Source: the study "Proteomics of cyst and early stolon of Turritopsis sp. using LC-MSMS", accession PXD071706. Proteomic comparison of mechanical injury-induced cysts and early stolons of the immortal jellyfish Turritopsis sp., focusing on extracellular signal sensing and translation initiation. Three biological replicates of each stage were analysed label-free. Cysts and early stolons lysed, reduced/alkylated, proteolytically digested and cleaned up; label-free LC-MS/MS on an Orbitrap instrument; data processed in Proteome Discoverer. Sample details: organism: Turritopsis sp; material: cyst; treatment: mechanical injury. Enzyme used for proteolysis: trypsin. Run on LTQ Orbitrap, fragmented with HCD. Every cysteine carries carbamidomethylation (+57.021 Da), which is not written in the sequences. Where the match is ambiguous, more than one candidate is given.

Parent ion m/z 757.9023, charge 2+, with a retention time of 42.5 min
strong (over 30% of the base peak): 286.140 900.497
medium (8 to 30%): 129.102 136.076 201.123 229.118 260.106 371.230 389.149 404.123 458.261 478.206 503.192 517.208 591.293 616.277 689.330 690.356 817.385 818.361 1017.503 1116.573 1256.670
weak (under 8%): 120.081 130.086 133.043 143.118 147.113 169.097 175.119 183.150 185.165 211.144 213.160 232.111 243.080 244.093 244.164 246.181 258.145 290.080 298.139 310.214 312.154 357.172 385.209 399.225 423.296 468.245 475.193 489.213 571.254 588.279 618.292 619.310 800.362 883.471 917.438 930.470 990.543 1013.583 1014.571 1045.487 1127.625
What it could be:
1. VCKNIPIVLCGNK 90%
Elemental formula: C65H115N19O18S2; Error: -13.8 ppm; Cleavages seen: 8 of 12; Order taken from the database: V1-C2, P6-I7, C10-N12
Assignments:
- y1, 147.11
- y4, 478.21
- y5, 591.29
- y6, 690.36
- y8, 900.50
- y9, 1013.58
- y10, 1127.63
- b2, 260.11
- y1-18, 129.10
- y1-17, 130.09
- y8-17, 883.47
- a2, 232.11
- internal-PIV, 310.21
- internal-IPIV, 423.30
- immonium C(cam), 133.04